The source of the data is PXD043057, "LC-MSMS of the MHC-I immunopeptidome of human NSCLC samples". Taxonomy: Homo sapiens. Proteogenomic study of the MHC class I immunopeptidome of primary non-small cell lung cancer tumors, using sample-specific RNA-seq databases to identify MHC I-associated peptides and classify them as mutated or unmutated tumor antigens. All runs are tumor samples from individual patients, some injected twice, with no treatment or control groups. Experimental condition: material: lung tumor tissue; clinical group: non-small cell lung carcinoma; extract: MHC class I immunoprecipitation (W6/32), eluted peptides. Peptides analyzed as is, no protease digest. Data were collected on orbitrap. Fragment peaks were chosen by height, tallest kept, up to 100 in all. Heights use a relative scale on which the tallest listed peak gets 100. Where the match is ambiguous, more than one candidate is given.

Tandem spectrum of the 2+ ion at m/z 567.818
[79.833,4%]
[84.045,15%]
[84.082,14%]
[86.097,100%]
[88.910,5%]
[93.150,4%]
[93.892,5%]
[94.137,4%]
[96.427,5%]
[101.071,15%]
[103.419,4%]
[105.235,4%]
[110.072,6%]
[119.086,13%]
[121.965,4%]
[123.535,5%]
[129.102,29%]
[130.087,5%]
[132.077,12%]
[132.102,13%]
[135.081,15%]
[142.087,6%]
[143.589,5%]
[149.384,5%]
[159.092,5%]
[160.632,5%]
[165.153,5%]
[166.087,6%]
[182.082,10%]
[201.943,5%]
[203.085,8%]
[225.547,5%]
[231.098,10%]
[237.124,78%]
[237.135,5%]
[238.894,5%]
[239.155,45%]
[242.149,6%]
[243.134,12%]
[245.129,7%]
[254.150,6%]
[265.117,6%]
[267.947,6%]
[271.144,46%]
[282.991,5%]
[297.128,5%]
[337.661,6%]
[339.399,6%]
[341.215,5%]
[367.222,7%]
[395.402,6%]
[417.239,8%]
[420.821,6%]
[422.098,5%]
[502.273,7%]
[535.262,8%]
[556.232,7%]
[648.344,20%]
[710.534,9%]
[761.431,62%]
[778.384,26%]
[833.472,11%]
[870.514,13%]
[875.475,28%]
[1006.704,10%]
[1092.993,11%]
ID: TYNRIINQI
Confidence: almost certain
Modifications: none
Matched intensity: 45%
Organism: Homo sapiens
Residues whose order the peaks leave open: T1-Y2, N3-R4
Matched peaks: 132.102 is y1 +I; 870.514 is y7; 265.117 is b2 +TY; 535.262 is b4 +NR; 648.344 is b5 +I; 761.431 is b6 +I; 875.475 is b7 +N; 502.273 is b8++ +Q; 242.149 is y2-H2O; 243.134 is y2-NH3; 237.124 is a2; 84.045 is imm(Q-NH3); 86.097 is imm(L/I); 101.071 is imm(Q)